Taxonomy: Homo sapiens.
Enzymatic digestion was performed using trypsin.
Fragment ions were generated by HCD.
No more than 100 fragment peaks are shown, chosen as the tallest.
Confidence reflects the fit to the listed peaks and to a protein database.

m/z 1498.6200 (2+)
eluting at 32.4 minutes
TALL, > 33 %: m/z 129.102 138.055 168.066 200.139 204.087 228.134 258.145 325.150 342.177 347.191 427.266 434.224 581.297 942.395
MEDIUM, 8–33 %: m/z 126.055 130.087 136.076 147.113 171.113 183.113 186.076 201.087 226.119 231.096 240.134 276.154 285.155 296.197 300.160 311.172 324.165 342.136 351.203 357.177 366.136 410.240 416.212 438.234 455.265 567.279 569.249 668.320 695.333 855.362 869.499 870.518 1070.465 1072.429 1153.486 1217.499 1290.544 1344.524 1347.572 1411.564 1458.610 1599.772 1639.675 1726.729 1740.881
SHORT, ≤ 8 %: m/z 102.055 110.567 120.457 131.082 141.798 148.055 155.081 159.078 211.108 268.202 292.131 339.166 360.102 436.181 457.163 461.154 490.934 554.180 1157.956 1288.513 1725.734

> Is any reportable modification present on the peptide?
Yes. Modification list: oxidation on M17 and carbamidomethylation on C20.

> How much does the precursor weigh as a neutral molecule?
Mass (neutral) 2995.225 Da, computed as (m/z − 1.00728) × 2.

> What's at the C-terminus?
K, lysine.

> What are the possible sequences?
NLGGLETEDDYSYQGHM(ox)QSC(cam)NFSAEK, 99%

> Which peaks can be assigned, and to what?
228.134: b2 | 434.224: y4 | 200.139: a2 | 581.297: y5 | 342.177: b4 | 942.395: y8 | 347.191: y3 | 129.102: y1-H2O | 258.145: y2-H2O | 325.150: b4-NH3 | 427.266: a5 | 147.113: y1 | 855.362: y7 | 1153.486: y10-CH4SO | 276.154: y2 | 130.087: y1-NH3 | 1347.572: y12-CH4SO | 285.155: b3 | 695.333: y6 | 231.096: internal ET | 171.113: internal LG | 1411.564: y12 | 1726.729: y15-CH4SO M+1 | 1290.544: y11-CH4SO | 324.165: b4-H2O | 438.234: b5-NH3 | 567.279: b6-NH3 | 455.265: b5 | 1217.499: y10 | 668.320: b7-NH3 | 357.177: internal GGLE | 1070.465: y9 | 201.087: internal AE | 136.076: imm. Y | 416.212: y4-H2O | 436.181: internal SYQG | 102.055: imm. E | 461.154: internal TEDD | 1725.734: y15-CH4SO | 211.108: b2-NH3 | 292.131: internal YQ | 159.078: internal SA | 360.102: internal EDD | 131.082: internal SA-CO